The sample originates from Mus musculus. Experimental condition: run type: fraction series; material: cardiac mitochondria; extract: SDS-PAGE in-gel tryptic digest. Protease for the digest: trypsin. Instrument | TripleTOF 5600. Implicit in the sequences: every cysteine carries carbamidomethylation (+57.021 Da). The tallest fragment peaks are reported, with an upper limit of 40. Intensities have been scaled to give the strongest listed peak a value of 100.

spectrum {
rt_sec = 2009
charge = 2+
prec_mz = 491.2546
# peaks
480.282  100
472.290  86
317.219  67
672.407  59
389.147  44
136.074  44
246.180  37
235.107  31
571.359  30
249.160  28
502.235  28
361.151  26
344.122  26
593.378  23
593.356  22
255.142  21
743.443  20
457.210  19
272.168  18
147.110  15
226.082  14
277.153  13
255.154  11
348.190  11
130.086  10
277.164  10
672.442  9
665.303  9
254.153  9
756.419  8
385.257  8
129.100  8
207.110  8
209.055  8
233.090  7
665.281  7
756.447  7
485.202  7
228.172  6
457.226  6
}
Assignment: (-17.03)-QNYLYAVK
Probability correct: 99%
Alternatives: -
Modifications: cyclisation to pyroglutamate on the N-terminus; Elemental formula: C47H68N10O13; Calculated monoisotopic mass: 980.4967 Da; Backbone bonds with an ion: 6 of 7; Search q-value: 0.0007; Neutral mass: 980.495 Da; Order not shown by the fragments: Q1-N2
Marked peaks:
147.110 → y1
246.180 → y2
317.219 → y3
480.282 → y4
593.356 → y5
756.419 → y6
226.082 → b2
389.147 → b3
502.235 → b4
665.303 → b5
130.086 → y1-NH3
228.172 → y2-H2O
209.055 → b2-NH3
485.202 → b4-NH3
361.151 → a3
235.107 → int YA
249.160 → int YL-CO
277.153 → int YL
348.190 → int LYA
136.074 → imm Y